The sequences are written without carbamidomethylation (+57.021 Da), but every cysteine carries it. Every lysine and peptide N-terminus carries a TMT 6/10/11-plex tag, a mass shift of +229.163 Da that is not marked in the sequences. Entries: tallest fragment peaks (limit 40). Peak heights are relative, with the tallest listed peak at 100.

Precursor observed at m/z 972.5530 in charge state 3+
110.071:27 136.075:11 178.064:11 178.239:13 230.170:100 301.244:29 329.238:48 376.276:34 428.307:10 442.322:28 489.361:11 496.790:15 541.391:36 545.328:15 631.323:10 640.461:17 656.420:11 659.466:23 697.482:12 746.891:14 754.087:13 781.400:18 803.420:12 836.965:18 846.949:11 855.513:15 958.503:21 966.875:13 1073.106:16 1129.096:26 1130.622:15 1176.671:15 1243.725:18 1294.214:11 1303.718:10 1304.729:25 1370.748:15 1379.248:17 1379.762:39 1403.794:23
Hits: {"VVLDDKDYFLFRDGDILGK": "very likely"}
Calculated mass: 2914.6413 Da | Explained intensity: 51% | Bonds covered: 8 of 18 | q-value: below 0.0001 | Neutral mass: 2914.637 Da | Stretches of unproven order: K6-D7, Y8-D15, I16-G18
Marked peaks: 376.276 -> y1, 659.466 -> y4, 836.965 -> y12^2, 1073.106 -> y14^2, 1130.622 -> y15^2, 1294.214 -> y18^2, 329.238 -> b1, 428.307 -> b2, 541.391 -> b3, 656.420 -> b4, 1243.725 -> b7, 1129.096 -> b15^2, 301.244 -> a1, 966.875 -> parent-NH3^3, 136.075 -> immonium Y, 230.170 -> cleaved tag

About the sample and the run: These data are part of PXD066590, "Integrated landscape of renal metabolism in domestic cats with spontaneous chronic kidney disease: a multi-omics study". Source organism: Felis catus. The proteins were cleaved with trypsin. Data acquired on Orbitrap Fusion Lumos.